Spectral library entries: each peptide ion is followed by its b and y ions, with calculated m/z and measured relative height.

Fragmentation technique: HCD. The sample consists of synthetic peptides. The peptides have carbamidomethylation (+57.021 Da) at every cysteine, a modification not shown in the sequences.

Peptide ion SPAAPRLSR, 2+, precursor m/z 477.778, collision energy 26
#1 [175.119, 100] y_1
#2 [185.092, 46] b_2
#3 [256.129, 89] b_3
#4 [314.698, 30] y_5++
#5 [327.166, 71] b_4
#6 [350.217, 17] y_6++
#7 [375.235, 10] y_3
#8 [385.735, 50] y_7++
#9 [434.262, 73] y_8++
#10 [580.320, 9] b_6
#11 [628.389, 44] y_5
#12 [699.426, 18] y_6
#13 [770.463, 26] y_7
#14 [780.436, 91] b_8

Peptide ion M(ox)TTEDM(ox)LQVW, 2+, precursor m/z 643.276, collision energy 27
#1 [205.097, 100] y_1
#2 [249.090, 11] b_2
#3 [304.166, 47] y_2
#4 [594.208, 9] b_5
#5 [741.243, 43] b_6
#6 [854.327, 18] b_7
#7 [982.386, 45] b_8
#8 [1081.454, 26] b_9

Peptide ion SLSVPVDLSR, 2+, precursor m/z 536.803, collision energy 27
#1 [175.119, 2] y_1
#2 [201.123, 23] b_2
#3 [262.151, 4] y_2
#4 [288.155, 16] b_3
#5 [295.169, 1] y_5++
#6 [343.695, 22] y_6++
#7 [375.235, 3] y_3
#8 [387.224, 2] b_4
#9 [393.229, 3] y_7++
#10 [484.277, 1] b_5
#11 [490.262, 2] y_4
#12 [589.330, 2] y_5
#13 [686.383, 100] y_6
#14 [785.452, 6] y_7
#15 [811.456, 1] b_8
#16 [872.484, 30] y_8